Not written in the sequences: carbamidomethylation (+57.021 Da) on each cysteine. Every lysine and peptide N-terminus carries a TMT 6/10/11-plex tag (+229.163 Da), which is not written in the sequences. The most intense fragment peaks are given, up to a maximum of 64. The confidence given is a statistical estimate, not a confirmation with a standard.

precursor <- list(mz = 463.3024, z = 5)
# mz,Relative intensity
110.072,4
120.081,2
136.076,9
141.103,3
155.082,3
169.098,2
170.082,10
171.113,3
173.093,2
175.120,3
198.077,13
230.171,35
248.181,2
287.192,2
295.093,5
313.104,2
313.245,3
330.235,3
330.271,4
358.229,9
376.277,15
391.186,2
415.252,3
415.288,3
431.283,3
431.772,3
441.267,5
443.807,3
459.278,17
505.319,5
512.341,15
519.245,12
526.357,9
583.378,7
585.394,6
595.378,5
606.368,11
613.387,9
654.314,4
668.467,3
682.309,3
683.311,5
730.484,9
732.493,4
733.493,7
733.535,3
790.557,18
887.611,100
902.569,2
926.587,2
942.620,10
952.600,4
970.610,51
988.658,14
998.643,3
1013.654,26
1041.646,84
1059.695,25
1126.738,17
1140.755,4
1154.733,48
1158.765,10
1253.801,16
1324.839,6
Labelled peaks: {"376.28": "y1", "733.54": "y2", "790.56": "y3", "887.61": "y4", "988.66": "y5", "1059.70": "y6", "1158.77": "y7", "1013.65": "y14++", "287.19": "b1", "358.23": "b2", "459.28": "b3", "970.61": "b6", "1041.65": "b7", "1154.73": "b8", "1253.80": "b9", "1324.84": "b10", "1140.76": "y7-H2O", "441.27": "b3-H2O", "952.60": "b6-H2O", "330.24": "a2", "431.28": "a3", "942.62": "a6", "1126.74": "a8", "155.08": "int PG", "171.11": "int VA", "173.09": "int AT", "415.29": "int GK", "512.34": "int PGK", "583.38": "int PGKA", "613.39": "int TPGK", "230.17": "cleaved tag"}
Top hit: GATPGKALVATPGKK
Match confidence: firm
PTMs: only the fixed ones; Calculated monoisotopic mass: 2311.4763 Da; Precursor error: -0.3 ppm; Share of listed intensity explained: 78%; Protein match: Nucleolin (NCL, P19338); Protein positions: 111-125

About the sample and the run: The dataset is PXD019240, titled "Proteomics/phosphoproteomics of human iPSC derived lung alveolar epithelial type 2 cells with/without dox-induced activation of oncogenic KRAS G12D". Species sampled: Homo sapiens. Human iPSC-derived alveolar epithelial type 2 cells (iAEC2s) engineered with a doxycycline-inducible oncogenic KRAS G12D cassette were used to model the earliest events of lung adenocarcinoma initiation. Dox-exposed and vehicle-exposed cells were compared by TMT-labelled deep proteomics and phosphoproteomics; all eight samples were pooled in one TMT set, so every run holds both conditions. The sample: strain: iPSC line with NKX2-1 GFP and SFTPC tdTomato reporters; material: iPSC-derived alveolar epithelial type 2 cells; genotype: doxycycline-inducible KRAS G12D in AAVS1; extract: whole proteome; tmt mix: doxycycline vs vehicle. For digestion, trypsin was used. Spectra from Q Exactive HF-X. Peaks come from MaxQuant's processed lists, in which most multiply charged fragments are given as 1+.